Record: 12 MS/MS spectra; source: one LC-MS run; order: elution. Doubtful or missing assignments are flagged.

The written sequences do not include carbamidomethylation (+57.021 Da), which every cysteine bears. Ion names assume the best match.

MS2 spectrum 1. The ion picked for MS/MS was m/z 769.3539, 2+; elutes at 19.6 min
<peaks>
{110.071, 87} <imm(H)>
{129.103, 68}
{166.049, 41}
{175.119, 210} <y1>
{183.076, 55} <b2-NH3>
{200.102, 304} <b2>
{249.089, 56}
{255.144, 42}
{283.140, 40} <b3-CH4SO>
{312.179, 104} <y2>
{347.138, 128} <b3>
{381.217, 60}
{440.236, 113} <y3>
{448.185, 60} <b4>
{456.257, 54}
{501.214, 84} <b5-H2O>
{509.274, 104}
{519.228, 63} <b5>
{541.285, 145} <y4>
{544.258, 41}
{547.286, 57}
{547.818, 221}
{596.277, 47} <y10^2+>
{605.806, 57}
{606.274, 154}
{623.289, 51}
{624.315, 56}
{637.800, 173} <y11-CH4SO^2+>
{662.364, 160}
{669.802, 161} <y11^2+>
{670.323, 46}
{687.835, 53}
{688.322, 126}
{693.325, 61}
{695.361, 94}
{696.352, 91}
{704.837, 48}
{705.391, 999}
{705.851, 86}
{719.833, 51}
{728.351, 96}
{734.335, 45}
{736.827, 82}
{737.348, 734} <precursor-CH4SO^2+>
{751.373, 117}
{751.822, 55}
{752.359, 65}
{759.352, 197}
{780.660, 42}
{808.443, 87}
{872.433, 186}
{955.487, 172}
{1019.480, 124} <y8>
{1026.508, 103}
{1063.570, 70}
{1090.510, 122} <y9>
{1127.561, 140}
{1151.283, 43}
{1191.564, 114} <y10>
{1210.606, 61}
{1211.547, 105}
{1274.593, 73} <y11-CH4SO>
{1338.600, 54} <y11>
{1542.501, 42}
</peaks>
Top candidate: AQM(ox)TAMLAM(diox)TQHR
Confidence in the match: 60%
Alternatives: AQM(ox)TAM(diox)LAMTQHR, probability 30%
Protein match: phosphoglycerate mutase (2,3-diphosphoglycerate-dependent) (AXG93_4170s1030, A0A176VMV5)

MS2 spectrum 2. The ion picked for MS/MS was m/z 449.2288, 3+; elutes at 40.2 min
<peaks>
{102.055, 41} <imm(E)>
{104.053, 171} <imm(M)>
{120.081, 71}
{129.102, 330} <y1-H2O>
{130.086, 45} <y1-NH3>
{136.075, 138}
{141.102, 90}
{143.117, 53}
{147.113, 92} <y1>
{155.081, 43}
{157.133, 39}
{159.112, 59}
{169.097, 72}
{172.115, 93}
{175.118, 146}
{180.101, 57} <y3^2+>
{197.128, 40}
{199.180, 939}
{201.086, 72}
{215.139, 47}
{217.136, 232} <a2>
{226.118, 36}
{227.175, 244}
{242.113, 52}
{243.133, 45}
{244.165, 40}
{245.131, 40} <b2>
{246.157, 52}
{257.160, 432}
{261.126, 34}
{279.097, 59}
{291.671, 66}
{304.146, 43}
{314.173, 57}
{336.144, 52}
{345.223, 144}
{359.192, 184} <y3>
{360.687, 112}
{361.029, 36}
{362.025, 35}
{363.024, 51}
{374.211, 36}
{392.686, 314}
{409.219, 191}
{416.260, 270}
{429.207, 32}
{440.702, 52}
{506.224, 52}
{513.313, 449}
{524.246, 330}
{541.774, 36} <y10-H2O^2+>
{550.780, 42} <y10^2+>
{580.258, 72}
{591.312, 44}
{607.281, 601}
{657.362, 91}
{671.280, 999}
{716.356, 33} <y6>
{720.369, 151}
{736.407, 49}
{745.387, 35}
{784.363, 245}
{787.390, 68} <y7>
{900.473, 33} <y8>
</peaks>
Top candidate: MLEAIANKDPDK picked at isotope +1
Confidence in the match: 55%

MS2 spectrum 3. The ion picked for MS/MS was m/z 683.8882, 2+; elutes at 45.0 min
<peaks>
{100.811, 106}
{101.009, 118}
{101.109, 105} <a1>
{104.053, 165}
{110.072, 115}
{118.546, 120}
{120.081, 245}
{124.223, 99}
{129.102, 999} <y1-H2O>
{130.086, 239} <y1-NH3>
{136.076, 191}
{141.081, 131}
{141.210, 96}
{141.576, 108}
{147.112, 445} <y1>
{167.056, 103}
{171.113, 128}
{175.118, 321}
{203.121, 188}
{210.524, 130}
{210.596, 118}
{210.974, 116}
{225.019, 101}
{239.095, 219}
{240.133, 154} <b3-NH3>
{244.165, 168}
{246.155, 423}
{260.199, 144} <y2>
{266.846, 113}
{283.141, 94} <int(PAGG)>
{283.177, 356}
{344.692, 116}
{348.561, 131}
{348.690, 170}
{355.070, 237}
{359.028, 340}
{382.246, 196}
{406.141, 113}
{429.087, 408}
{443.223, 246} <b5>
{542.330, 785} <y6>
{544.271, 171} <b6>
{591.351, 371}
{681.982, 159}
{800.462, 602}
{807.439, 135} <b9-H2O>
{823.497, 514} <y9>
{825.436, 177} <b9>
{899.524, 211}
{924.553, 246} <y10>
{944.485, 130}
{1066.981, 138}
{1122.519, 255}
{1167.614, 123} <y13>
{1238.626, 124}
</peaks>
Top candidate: KAGADTPAIPAGGLK
Confidence in the match: 90%
Modified residues: none
Matched intensity: 37%
Protein match: V-SNARE coiled-coil homology domain-containing protein (AXG93_4776s1060, A0A176VS82)
Cleavage: one end was not made by the enzyme

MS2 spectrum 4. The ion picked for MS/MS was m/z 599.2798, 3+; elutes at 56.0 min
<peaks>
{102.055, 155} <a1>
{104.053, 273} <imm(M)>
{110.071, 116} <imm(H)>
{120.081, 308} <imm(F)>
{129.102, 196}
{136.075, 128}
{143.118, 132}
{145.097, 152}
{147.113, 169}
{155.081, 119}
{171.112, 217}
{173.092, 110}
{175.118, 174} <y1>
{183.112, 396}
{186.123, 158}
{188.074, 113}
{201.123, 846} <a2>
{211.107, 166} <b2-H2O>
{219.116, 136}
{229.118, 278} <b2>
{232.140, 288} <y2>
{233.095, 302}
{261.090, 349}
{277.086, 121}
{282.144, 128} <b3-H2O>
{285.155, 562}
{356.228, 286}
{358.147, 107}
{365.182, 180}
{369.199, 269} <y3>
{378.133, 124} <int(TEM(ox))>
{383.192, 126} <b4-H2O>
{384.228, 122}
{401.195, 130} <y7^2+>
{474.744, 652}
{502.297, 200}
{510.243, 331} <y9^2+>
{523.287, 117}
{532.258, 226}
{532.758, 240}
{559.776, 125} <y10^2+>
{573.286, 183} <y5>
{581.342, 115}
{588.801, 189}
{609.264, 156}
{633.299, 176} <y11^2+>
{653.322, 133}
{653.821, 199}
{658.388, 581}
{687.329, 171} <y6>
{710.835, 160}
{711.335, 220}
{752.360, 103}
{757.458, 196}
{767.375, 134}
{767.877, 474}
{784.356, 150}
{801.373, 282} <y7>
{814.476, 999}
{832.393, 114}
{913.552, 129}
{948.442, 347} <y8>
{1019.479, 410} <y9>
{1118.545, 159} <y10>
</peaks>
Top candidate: EVATEM(ox)VAFNNGFHGR picked at isotope +1
Confidence in the match: 99%
Modified residues: oxidation on M6
Matched intensity: 37%
Protein match: Uncharacterized protein (AXG93_1962s1670, A0A176WDP0)

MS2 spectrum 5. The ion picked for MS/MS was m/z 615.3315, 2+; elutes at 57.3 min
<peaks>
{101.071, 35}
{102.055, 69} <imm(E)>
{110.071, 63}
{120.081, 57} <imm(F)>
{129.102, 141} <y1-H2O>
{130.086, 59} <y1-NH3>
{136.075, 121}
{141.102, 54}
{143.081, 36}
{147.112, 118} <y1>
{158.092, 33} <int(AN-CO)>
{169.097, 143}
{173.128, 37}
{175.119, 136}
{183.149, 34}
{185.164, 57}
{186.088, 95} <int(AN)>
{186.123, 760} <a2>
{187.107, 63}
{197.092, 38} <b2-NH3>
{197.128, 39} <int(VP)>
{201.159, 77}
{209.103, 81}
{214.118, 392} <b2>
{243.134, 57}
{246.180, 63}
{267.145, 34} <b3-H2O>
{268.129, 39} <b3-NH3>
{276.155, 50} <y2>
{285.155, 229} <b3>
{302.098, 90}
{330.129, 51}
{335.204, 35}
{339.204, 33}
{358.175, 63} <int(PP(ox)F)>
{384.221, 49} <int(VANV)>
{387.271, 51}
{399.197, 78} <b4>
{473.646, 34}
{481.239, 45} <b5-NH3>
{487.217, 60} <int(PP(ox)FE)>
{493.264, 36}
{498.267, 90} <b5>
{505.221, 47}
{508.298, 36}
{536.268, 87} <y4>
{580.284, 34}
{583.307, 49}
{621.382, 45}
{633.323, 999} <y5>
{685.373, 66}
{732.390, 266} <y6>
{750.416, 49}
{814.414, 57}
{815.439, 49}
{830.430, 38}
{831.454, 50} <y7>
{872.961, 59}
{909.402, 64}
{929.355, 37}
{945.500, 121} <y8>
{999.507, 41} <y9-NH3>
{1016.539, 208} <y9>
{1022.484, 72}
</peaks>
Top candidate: NVANVVPP(ox)FEK
Confidence in the match: 70%

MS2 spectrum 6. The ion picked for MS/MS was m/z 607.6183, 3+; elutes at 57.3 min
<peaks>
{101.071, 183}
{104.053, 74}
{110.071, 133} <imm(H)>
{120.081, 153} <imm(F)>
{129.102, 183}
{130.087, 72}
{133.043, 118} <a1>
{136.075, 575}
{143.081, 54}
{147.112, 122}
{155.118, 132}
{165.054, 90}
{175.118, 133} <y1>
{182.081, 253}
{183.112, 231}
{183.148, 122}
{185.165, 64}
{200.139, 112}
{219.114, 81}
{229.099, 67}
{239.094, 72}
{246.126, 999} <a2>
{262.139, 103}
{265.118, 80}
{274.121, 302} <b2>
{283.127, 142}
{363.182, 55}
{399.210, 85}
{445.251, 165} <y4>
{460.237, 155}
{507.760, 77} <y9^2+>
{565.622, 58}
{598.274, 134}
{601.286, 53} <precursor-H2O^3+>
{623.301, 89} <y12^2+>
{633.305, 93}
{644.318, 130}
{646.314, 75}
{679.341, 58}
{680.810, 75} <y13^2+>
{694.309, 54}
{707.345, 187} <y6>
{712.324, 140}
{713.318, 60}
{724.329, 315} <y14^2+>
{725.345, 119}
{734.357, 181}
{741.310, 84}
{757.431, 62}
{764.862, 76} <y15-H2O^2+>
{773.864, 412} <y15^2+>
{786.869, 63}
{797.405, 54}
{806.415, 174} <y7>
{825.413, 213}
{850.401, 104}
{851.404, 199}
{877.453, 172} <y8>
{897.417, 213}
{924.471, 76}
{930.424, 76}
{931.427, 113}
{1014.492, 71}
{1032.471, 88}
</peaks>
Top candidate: CIVSDSSGHAVFDGNVR picked at isotope +1
Confidence in the match: 99%
Modified residues: only the fixed ones
Matched intensity: 39%

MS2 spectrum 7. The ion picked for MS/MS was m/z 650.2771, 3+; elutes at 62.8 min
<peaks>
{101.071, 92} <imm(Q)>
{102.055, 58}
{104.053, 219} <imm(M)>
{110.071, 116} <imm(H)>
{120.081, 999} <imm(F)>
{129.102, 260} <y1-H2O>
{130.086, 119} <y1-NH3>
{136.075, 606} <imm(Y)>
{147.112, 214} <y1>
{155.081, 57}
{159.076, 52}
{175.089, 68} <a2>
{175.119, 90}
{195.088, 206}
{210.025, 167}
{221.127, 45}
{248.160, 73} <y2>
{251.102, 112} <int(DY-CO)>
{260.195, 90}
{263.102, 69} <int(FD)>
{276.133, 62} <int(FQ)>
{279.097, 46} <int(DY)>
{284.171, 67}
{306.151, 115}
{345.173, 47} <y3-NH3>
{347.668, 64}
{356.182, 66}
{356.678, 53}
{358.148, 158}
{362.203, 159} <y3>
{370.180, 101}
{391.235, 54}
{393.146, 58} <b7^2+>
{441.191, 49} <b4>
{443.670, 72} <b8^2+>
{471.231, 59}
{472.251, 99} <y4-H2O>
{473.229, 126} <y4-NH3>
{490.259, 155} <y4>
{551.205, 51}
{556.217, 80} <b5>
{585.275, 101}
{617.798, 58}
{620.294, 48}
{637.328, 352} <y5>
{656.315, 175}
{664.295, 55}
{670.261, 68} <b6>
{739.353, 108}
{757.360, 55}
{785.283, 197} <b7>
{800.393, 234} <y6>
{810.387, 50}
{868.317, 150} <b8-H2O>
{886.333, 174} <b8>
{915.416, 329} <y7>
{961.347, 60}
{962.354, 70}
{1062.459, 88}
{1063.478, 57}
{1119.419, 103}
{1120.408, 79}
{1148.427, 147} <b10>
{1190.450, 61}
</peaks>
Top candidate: MATHDNDTFDYFQNTK picked at isotope +1
Confidence in the match: 99%
Modified residues: none
Matched intensity: 67%
Protein match: phospholipase D (MARPO_0353s0001, A0A2R6VYY9)

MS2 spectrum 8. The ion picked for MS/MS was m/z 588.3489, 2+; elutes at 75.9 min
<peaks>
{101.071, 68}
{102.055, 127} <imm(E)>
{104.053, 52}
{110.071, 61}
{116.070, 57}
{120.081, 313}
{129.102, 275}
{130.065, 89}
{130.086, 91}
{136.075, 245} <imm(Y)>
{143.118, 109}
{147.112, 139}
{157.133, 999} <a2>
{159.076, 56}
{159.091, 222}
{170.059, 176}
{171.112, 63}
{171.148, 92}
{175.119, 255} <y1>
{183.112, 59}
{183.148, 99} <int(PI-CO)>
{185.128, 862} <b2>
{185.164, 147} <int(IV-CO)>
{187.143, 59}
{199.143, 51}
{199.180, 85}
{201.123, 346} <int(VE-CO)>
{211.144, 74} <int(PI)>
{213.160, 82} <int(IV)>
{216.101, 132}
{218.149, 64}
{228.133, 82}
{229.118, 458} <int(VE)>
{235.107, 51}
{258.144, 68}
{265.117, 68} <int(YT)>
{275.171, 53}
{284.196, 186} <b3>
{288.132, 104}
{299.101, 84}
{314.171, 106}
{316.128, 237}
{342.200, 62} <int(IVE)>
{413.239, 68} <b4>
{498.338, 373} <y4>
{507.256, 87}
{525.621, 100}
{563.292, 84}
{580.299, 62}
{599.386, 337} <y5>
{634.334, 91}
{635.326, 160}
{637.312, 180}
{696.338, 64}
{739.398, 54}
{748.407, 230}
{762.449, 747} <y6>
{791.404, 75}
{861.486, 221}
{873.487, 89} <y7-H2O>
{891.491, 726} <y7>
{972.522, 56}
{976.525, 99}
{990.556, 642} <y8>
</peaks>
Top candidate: AIVEYTPILR picked at isotope +1
Confidence in the match: 99%
Modified residues: none
Matched intensity: 60%

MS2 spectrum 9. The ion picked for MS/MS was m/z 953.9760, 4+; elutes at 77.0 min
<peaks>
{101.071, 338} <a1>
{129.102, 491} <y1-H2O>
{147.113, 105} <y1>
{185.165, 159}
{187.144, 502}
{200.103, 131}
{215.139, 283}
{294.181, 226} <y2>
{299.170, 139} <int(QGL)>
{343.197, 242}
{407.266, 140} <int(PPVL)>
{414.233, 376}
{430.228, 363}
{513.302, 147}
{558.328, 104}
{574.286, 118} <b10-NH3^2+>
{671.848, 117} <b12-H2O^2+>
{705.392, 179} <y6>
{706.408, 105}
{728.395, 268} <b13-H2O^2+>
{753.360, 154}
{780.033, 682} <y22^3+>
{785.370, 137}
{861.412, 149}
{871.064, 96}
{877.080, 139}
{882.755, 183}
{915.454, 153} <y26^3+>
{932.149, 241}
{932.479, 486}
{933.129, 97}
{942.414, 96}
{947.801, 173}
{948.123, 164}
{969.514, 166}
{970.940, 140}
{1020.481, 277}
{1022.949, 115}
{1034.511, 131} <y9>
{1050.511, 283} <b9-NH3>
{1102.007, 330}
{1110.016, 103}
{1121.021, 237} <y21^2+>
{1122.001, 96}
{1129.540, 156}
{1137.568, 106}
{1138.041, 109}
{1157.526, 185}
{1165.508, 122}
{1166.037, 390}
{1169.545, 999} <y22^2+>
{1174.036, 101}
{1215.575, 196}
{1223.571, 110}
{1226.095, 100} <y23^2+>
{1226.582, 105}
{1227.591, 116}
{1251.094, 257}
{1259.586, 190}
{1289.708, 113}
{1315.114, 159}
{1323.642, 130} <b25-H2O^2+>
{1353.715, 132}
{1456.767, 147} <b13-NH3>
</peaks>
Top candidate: QPLLDKEDQPPVLPPSSYNGSESQGLAEEPKGEFK picked at isotope +2
Confidence in the match: 60%

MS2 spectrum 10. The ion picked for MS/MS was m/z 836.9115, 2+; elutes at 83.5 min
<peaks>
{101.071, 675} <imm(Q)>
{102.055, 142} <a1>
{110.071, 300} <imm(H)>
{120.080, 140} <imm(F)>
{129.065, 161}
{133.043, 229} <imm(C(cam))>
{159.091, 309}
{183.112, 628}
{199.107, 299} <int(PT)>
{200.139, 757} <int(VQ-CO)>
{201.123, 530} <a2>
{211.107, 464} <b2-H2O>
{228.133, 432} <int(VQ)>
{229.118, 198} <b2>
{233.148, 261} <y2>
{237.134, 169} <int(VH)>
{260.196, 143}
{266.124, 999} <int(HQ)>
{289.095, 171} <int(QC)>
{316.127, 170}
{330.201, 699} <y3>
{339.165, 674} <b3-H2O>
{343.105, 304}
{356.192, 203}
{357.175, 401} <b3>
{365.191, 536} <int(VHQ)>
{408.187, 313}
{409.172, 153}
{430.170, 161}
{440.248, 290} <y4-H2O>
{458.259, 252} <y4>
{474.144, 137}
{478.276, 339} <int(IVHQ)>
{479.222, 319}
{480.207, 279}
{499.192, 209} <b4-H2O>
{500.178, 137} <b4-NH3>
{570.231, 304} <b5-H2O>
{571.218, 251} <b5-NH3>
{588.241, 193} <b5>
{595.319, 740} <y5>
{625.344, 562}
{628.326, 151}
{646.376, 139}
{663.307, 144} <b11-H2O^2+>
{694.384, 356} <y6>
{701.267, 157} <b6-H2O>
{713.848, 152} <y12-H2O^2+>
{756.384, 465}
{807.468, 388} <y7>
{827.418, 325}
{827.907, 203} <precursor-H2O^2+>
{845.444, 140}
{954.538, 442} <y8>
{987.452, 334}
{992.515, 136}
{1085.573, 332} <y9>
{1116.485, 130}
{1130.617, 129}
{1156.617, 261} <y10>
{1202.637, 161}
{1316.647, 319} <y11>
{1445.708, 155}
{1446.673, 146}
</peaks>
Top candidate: Q(deam)VQCAMFIVHQPTL
Confidence in the match: 70%
Alternatives: QVQ(deam)CAMFIVHQPTL, probability 25%
Protein match: Ribulose bisphosphate carboxylase small subunit, chloroplastic (RBCS, A0A176W791)

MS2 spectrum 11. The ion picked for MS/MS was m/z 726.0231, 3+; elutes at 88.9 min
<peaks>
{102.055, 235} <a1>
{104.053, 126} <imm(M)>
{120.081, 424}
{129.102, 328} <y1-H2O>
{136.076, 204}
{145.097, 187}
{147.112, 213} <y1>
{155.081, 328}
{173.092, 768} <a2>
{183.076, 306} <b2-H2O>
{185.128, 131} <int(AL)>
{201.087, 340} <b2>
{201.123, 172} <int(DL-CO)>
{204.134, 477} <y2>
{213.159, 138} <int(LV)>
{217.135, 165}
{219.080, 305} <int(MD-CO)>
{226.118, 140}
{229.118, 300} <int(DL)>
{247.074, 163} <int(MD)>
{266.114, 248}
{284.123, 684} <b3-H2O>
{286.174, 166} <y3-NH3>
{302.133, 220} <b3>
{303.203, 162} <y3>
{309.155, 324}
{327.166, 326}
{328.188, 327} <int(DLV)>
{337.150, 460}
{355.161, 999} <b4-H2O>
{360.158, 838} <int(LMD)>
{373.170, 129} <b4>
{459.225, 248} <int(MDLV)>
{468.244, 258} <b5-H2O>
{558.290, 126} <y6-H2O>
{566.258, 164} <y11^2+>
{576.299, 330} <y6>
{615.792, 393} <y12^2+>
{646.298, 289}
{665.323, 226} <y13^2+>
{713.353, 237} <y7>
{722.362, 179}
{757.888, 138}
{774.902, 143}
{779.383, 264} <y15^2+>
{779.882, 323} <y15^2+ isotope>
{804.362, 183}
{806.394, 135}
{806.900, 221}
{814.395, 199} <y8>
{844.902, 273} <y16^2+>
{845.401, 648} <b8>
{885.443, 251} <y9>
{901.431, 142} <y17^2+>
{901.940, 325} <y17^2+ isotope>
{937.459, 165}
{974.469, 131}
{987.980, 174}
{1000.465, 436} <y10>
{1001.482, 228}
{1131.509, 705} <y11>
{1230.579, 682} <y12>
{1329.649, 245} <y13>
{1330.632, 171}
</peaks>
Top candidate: EATALMDLVVMDATHGSEVGK picked at isotope +2
Confidence in the match: 99%
Modified residues: none
Matched intensity: 74%
Protein match: Nuclear pore complex protein Nup205 (AXG93_977s1120, A0A176WBF7)

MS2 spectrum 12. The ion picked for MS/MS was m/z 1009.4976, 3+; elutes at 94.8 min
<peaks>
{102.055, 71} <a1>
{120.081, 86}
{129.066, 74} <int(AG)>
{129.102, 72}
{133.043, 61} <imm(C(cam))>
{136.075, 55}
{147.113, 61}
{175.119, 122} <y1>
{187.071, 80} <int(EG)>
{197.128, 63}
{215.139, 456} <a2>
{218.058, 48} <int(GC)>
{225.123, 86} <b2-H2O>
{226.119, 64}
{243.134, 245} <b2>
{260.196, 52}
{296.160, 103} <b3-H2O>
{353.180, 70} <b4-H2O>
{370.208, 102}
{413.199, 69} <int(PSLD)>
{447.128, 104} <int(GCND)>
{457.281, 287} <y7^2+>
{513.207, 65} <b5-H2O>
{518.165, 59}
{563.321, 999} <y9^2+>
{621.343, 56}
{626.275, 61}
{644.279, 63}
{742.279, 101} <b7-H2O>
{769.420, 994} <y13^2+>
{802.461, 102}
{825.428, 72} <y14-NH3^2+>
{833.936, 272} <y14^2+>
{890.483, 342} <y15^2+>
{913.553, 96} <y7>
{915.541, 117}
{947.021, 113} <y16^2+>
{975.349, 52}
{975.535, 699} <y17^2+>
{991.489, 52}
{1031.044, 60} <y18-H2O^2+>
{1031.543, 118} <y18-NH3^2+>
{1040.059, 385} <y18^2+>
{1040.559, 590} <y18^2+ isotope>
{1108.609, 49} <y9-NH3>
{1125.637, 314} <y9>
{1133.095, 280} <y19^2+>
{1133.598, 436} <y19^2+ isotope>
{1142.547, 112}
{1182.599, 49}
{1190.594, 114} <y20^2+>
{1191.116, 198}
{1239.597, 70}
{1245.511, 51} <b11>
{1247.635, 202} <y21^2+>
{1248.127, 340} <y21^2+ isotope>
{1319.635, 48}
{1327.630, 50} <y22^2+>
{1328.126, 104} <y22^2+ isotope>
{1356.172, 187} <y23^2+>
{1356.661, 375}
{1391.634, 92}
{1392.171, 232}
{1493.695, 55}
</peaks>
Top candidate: ELAGCNDWEGLLEPSLDPDLRNEILR picked at isotope +2
Confidence in the match: 95%
Modified residues: only the fixed ones
Matched intensity: 79%
Protein match: Phospholipase A1 (AXG93_223s1230, A0A176W5H7)

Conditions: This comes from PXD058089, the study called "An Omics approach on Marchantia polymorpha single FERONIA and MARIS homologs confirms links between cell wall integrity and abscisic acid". In terms of species, the sample is from Marchantia polymorpha. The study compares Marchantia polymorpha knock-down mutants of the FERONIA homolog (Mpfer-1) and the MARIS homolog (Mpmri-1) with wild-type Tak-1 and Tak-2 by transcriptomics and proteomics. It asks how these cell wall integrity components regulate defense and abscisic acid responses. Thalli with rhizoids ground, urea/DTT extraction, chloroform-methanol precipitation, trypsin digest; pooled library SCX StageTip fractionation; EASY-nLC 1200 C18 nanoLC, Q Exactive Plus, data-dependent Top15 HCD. Protease for the digest: trypsin. Setup: Q Exactive Plus, HCD.